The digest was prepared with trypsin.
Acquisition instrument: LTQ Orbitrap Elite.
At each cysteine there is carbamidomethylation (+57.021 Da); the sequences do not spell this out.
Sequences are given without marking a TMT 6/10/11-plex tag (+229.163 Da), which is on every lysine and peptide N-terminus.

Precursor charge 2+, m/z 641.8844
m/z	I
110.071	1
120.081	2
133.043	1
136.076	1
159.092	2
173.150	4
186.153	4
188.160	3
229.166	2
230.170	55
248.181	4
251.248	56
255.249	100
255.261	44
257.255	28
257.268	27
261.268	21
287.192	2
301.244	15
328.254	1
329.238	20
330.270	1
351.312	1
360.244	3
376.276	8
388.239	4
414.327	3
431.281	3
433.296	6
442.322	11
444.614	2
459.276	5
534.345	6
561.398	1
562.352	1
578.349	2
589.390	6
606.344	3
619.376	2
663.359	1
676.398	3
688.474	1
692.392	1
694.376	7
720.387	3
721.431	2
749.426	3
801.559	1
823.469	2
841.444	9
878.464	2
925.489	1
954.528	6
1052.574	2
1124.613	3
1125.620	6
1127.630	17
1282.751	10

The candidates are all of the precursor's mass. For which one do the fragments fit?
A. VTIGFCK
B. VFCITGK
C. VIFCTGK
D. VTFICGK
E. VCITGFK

C
Compare the matched b and y ions: 3 for A, 6 for B, 10 for C, 4 for D and 3 for E.

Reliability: 99%
Fragment matches: 120.081 -> imm(F), 133.043 -> imm(C(cam)), 230.170 -> whole tag, 301.244 -> a1, 329.238 -> b1, 376.276 -> y1, 414.327 -> a2, 433.296 -> y2, 442.322 -> b2, 534.345 -> y3, 561.398 -> a3, 589.390 -> b3, 694.376 -> y4, 721.431 -> a4, 749.426 -> b4, 841.444 -> y5, 954.528 -> y6, 1282.751 -> p
Likely interfering peptide: GTAFGGWK [z=2] - 388.239 -> b2, 459.276 -> b3, 562.352 -> y2, 606.344 -> b4, 619.376 -> y3, 676.398 -> y4, 720.387 -> b6, 823.469 -> y5